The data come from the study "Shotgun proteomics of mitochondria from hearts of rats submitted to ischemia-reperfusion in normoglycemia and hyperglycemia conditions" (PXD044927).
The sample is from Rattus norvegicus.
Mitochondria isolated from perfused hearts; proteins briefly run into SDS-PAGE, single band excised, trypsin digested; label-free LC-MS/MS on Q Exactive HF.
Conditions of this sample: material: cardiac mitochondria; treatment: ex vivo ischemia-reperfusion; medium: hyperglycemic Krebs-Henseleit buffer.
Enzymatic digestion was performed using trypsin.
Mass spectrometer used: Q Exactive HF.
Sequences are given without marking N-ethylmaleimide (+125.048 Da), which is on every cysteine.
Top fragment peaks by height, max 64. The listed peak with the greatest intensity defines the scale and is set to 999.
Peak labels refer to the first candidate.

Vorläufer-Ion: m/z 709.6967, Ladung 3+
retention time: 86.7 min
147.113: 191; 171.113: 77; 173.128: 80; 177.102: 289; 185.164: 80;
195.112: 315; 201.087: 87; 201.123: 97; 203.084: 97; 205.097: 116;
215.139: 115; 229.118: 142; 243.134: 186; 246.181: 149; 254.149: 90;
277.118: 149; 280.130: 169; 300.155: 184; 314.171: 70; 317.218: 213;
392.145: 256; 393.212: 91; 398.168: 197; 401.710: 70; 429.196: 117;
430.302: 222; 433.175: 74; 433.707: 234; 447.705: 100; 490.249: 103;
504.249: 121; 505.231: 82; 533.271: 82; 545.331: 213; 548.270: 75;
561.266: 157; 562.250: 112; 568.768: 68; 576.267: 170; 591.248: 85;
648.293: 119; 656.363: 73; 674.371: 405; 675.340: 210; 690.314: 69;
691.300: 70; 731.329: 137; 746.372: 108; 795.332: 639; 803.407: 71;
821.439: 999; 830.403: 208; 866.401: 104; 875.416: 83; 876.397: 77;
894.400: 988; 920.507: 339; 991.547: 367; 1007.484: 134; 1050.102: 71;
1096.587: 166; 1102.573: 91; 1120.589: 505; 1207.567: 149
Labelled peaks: 147.11: y(1) | 171.11: internal AV | 177.10: a(2) | 201.09: internal EA | 201.12: internal DL-28 | 205.10: b(2) | 215.14: internal IE-28 | 229.12: internal DL | 243.13: internal IE | 246.18: y(2) | 277.12: internal FE | 300.16: internal EAV | 314.17: internal IEA | 317.22: y(3) | 392.15: internal FED | 398.17: b(7)^2 | 429.20: internal EDLA | 430.30: y(4) | 433.18: internal ADM[Oxidation]V | 447.71: b(8)^2 | 504.25: b(9)^2 | 505.23: internal FEDL | 533.27: b(5) | 545.33: y(5) | 568.77: b(10)^2 | 648.29: b(6) | 656.36: y(6)-18 | 674.37: y(6) | 795.33: b(7) | 821.44: y(7) | 830.40: b(8)-64 | 866.40: a(8) | 876.40: b(8)-18 | 894.40: b(8) | 920.51: y(8) | 991.55: y(9) | 1007.48: b(9) | 1102.57: y(10)-18 | 1120.59: y(10) | 1207.57: b(11)
Proposed peptide: GFEKADM[Oxidation]VIEAVFEDLAVK 0.99
Modified residues: oxidation on M7
Formula: C96H151N21O31S
Calculated mass: 2126.0606 Da
Protein: Trifunctional enzyme subunit alpha, mitochondrial (Hadha, Q64428)
Protein positions: 437-455
Observed mass: 2126.068 Da